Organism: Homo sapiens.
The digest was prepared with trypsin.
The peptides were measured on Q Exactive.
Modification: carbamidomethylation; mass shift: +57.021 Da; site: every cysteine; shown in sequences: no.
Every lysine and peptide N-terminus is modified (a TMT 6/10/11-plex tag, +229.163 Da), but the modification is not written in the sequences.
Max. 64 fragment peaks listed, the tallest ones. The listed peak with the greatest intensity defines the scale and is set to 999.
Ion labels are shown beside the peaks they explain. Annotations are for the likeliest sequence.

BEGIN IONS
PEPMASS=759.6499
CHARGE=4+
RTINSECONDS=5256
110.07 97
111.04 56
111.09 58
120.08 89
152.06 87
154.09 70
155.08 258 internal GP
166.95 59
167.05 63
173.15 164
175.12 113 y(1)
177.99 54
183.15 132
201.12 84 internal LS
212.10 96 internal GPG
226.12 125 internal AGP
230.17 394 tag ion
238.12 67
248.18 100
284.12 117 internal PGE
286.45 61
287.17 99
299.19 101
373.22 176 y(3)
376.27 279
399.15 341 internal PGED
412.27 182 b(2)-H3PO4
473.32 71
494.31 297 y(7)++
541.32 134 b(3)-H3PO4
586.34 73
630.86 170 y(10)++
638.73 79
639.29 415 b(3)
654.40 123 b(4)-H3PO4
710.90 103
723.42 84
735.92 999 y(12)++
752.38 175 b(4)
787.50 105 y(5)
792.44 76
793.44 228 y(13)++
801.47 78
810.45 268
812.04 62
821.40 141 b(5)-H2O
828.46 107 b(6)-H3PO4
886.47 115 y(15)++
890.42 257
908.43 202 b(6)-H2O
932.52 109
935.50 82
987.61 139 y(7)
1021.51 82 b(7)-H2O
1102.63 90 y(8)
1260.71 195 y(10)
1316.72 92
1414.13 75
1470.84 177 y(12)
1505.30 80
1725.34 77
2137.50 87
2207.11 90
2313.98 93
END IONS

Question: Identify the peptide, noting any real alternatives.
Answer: S[Phospho]LELSSLAGPGEDPLSADSLGKPTR
Match probability: 99%

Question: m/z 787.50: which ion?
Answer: The annotation at m/z 787.50 is y(5), which stands for the last 5 residues (GKPTR), charge 1+.

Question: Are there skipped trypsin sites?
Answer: Count: 0.